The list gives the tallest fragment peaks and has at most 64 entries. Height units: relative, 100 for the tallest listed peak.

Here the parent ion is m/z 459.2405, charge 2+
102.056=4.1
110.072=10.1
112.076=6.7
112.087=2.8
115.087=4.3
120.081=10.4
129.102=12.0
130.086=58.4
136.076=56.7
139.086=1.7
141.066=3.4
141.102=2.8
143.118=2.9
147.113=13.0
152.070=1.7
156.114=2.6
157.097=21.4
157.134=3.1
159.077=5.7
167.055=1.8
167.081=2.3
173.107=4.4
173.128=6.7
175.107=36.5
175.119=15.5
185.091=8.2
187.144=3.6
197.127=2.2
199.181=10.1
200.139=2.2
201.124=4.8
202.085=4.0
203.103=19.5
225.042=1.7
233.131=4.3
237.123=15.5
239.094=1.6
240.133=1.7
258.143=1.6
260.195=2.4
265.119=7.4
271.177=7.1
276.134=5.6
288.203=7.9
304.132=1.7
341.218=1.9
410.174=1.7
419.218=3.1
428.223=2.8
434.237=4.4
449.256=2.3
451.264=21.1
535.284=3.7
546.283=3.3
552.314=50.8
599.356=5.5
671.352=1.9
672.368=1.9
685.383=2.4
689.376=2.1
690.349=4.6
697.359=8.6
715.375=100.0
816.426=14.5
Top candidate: TTYTYLR
Conf.: secure
PTMs: none; Molecular formula: C42H64N10O13; Theoretical neutral mass: 916.4654 Da; Error: +1.1 ppm; Explained intensity: 58%; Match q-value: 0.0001
Peak identities:
  175.119 y1
  288.203 y2
  451.264 y3
  552.314 y4
  715.375 y5
  816.426 y6
  203.103 b2
  271.177 y2-NH3
  434.237 y3-NH3
  535.284 y4-NH3
  185.091 b2-H2O
  175.107 a2
  237.123 int. TY-CO
  265.119 int. TY
  112.087 R-NH3 immonium
  136.076 Y immonium

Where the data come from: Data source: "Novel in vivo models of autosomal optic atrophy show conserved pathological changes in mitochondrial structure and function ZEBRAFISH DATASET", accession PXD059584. organism=Danio rerio. Conditions of this sample: material: larval heads. Digestion of the proteins employed trypsin. Note that the instrument was Q Exactive. Charge deconvolution was applied to those fragments whose charge was readable.